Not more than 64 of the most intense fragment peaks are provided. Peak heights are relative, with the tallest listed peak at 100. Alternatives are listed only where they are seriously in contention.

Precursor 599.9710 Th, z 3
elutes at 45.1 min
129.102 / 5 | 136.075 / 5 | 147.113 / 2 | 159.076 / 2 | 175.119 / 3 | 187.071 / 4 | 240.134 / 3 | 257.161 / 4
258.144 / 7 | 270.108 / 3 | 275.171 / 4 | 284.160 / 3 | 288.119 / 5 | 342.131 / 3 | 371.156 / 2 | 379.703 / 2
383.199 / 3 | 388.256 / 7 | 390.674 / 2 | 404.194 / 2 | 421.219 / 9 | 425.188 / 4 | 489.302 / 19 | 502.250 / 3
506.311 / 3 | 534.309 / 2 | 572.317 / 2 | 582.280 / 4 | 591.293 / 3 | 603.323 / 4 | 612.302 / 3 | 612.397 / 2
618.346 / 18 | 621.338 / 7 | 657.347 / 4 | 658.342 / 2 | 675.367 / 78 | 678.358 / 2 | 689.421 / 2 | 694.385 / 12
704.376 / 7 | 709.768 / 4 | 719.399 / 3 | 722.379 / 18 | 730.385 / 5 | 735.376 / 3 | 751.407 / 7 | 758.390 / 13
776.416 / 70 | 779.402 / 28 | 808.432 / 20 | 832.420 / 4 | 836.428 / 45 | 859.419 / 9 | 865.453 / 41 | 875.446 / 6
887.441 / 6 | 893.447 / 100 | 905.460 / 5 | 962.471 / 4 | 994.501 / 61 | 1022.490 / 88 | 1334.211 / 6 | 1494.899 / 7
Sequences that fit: {"YTRISTGGGETGETLQK": "99%"}
Calculated mass: 1796.8905 Da; Mass error: +0.4 ppm; Matched intensity: 87%; Bonds covered: 14 of 16; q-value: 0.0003; Organism: Mus musculus; Observed mass: 1796.891 Da; Order not fixed by the main ion series: Y1-R3
Peak labels: 129.102 y1-H2O | 136.075 imm Y | 147.113 y1 | 159.076 internal TG | 187.071 internal GE | 257.161 y2-H2O | 258.144 y2-NH3 | 270.108 internal GET-H2O | 275.171 y2 | 288.119 internal GET | 379.703 y7-H2O(2+) | 388.256 y3 | 404.194 b3-NH3 | 421.219 b3 | 489.302 y4 | 506.311 a4 | 534.309 b4 | 603.323 b5-H2O | 618.346 y5 | 621.338 b5 | 658.342 y6-NH3 | 675.367 y6 | 694.385 a6 | 704.376 b6-H2O | 722.379 b6 | 751.407 a7 | 776.416 y7 | 779.402 b7 | 808.432 a8 | 836.428 b8 | 865.453 a9 | 875.446 b9-H2O | 887.441 y8-H2O | 893.447 b9 | 905.460 y8 | 962.471 y9 | 994.501 a10 | 1022.490 b10

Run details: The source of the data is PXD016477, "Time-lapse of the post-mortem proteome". The sample was prepared from Mus musculus. Sample conditions: strain: CBB6F1; material: mandible (dentary); genotype: wild type; treatment: post-mortem at 21 °C; time: 24 h post-mortem. The digestion used trypsin. Spectra from Q Exactive.